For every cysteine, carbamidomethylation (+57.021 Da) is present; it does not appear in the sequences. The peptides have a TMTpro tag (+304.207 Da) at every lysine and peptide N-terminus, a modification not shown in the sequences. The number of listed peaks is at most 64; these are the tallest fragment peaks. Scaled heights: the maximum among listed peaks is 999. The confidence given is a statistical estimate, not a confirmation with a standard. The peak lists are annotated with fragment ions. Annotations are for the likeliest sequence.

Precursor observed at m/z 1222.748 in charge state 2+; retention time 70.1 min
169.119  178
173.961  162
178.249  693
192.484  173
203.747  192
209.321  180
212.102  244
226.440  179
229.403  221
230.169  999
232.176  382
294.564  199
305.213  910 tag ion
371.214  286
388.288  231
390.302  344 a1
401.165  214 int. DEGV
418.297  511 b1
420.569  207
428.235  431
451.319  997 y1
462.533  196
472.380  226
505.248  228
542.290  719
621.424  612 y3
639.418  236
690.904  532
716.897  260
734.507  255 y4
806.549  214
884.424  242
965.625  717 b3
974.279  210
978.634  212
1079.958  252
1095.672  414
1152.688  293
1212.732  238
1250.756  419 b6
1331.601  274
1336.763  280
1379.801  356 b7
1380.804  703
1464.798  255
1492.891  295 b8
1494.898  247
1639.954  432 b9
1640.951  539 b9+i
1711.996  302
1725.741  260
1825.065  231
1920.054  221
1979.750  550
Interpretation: LKDEGVELFAIGIK (prob. 99%)
Modified residues: only the fixed ones; Calculated mass: 2443.4872 Da; Share of listed intensity explained: 34%; Bond coverage: 9 of 13; Protein: Collagen alpha-1(XII) chain (COL12A1, Q99715); Protein positions: 1323-1336; Observed mass: 2443.481 Da; Order not fixed by the main ion series: K2-D3, E4-V6, G12-I13

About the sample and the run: Sample from Homo sapiens. Sample conditions: strain: IMR-90; material: lung fibroblast culture supernatant (secretome); method: TMT multiplexed, Orbitrap Fusion Lumos; extract: tryptic peptides. Peptides were produced with trypsin as the protease.